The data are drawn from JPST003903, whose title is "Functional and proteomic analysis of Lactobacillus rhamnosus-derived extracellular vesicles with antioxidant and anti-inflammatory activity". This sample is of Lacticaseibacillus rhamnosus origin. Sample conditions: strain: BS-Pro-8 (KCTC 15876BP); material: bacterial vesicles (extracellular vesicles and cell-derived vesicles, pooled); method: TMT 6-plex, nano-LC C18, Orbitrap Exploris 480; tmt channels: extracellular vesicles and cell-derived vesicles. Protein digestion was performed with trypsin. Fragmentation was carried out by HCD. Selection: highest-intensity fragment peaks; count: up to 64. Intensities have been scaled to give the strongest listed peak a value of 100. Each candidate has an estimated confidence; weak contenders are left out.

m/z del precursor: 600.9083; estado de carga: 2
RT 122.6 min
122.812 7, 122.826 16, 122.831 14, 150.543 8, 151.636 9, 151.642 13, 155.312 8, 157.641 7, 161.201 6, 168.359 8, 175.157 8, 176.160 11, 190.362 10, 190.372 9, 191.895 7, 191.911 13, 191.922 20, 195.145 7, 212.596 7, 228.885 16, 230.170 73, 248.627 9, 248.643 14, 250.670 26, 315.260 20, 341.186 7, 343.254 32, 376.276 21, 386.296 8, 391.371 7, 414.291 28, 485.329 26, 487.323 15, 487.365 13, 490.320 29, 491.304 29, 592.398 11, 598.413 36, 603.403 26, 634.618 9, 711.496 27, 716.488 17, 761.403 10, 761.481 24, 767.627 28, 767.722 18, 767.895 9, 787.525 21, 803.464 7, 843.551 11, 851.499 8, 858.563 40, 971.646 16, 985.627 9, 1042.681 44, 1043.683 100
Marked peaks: whole tag (230.170); y6 (858.563); b4 (598.413); b1 (343.254); y2 (490.320); b2 (414.291); b5 (711.496); b3 (485.329); y3 (603.403); y5 (787.525); y1 (376.276); a1 (315.260); y4 (716.488); precursor-17^2 (592.398); a2 (386.296)
Possible peptides: {"[+229.1629]-LAALLNK[+229.1629]": "99%"}
Modified residues: a TMT 6/10/11-plex tag on the N-terminus and a TMT 6/10/11-plex tag on K7; Matched intensity: 40%; Bond coverage: 6 of 6; Protein: Small ribosomal subunit protein bS20 (rpsT, A0A853J3Y5); Organism: Lacticaseibacillus rhamnosus; Neutral mass: 1199.802 Da; Order taken from the database: none